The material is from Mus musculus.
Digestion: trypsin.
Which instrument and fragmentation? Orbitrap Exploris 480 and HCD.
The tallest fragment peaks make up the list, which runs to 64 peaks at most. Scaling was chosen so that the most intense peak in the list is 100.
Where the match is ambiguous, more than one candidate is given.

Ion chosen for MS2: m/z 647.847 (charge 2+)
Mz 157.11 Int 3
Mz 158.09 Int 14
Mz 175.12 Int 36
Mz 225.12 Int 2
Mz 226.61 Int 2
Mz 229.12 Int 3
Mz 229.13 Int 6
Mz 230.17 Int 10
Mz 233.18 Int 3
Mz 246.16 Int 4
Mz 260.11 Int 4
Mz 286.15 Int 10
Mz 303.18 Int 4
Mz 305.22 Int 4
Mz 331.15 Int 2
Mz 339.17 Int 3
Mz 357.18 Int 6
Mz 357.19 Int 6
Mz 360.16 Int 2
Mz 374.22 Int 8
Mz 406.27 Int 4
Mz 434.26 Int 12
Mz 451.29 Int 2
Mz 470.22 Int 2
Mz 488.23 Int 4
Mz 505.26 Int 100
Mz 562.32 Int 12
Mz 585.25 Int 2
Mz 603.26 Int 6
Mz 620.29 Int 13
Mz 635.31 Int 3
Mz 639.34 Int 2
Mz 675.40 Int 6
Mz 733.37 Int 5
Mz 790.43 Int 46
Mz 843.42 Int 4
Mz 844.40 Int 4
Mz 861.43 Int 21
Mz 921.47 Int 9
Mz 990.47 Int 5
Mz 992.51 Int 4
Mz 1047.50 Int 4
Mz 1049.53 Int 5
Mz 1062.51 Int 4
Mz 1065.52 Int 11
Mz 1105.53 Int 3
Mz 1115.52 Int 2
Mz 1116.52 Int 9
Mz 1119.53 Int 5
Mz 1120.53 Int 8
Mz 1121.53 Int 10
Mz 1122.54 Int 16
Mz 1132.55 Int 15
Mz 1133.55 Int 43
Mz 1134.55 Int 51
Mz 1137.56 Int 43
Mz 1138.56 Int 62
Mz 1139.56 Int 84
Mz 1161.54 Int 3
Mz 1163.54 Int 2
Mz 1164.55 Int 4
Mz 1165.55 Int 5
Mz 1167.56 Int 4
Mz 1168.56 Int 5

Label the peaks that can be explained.
y1-H2O+ (157.11) | y1-NH3+ (158.09) | y1+ (175.12) | int LD (229.12) | y2-NH3+ (229.13) | y2+ (246.16) | int MAG (260.11) | y3-NH3+ (286.15) | y3+ (303.18) | tag ion (305.22) | int MAGA (331.15) | int QLD (357.18) | y4-NH3+ (357.19) | int LDM (360.16) | y4+ (374.22) | a1+ (406.27) | b1+ (434.26) | y5-NH3+ (488.23) | y5+ (505.26) | b2+ (562.32) | y6-NH3+ (603.26) | y6+ (620.29) | b3+ (675.40) | y7+ (733.37) | b4+ (790.43) | y8-H2O+ (843.42) | y8-NH3+ (844.40) | y8+ (861.43) | b5+ (921.47) | b6+ (992.51) | b7+ (1049.53)

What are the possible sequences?
[+304.2071]-EQLDMAGAR
Conf.: 99%

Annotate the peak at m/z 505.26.
The m/z 505.26 peak is y5+, meaning the last 5 residues (MAGAR), charge 1+.

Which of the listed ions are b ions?
b1, b2, b3, b4, b5, b6 and b7.